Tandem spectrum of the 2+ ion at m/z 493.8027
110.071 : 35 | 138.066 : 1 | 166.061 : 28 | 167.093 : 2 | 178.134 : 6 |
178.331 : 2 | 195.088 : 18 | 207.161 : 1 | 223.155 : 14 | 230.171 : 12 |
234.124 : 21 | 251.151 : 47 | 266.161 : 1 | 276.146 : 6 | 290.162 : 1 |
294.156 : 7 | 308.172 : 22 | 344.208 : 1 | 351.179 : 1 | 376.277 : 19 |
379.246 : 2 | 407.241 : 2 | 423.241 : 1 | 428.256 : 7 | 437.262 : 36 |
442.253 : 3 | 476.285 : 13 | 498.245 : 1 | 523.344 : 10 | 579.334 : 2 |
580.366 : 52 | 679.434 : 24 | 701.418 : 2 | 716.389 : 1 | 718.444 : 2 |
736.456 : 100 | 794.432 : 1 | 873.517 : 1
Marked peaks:
mz,ion
376.277,y1 +K[TMT6plex]
523.344,y2 +F
580.366,y3 +G
679.434,y4 +V
736.456,y5 +G
873.517,y6 +H
437.262,y6++
251.151,b2 +IH
308.172,b3 +G
407.241,b4 +V
290.162,b3-H2O
223.155,a2
379.246,a4
167.093,HG-CO internal
195.088,HG internal
294.156,HGV internal
351.179,HGVG internal
110.071,imm(H)
230.171,intact tag
Possible peptides: {"IHGVGFK[TMT6plex]": "99%"}
Explained intensity: 80% | Bonds covered: 6 of 6 | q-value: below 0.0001 | Taxon: Homo sapiens | Order not shown by the fragments: none

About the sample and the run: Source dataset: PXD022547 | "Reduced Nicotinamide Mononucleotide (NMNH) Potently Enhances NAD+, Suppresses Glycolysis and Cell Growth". Sample organism: Homo sapiens. Conditions of this sample: material: cultured cells. The peptides result from digestion with trypsin. These are HCD spectra acquired on Orbitrap Fusion Lumos.